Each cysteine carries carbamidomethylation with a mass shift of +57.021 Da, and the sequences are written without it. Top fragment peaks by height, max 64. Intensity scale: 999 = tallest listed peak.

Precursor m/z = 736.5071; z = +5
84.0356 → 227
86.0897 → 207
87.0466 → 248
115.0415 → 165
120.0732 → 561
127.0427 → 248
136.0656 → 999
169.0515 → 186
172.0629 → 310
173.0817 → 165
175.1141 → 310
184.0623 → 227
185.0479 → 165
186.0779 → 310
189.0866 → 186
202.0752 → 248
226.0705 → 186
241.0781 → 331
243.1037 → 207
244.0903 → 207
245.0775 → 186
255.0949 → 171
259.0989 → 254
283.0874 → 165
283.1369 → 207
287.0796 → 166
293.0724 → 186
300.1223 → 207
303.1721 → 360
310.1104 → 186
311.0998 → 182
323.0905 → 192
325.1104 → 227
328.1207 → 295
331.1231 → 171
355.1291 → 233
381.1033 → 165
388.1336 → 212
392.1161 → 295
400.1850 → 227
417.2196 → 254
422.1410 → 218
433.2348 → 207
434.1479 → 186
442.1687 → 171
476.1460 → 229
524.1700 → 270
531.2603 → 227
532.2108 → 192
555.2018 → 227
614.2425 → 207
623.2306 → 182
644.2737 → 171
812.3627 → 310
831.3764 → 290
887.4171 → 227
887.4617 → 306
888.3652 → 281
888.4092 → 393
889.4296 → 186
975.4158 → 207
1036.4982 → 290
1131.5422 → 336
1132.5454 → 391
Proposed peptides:
#1 N[+0.9840]GGGSGSGGYNEGNSGGGQYFGGGQNDNPFGGNQNNQR - speculative
#2 NGGGSGSGGYNEGN[+0.9840]SGGGQYFGGGQNDNPFGGNQNNQR - speculative
#3 NGGGSGSGGYNEGNSGGGQYFGGGQNDNPFGGNQNNQR isolated at M+1 - speculative
#4 NGGGSGSGGYN[+0.9840]EGNSGGGQYFGGGQNDNPFGGNQNNQR - speculative
Matched peaks for the leading candidate: {"303.17": "y2", "417.22": "y3", "531.26": "y4", "887.42": "y8", "1131.54": "y10", "1132.55": "y10 isotope"}

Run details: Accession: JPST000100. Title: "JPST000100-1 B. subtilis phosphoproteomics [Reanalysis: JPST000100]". Species sampled: Bacillus subtilis. Recorded for this sample: extract: phosphopeptide enrichment. The digesting enzyme was trypsin. Analysis was carried out on TripleTOF 5600.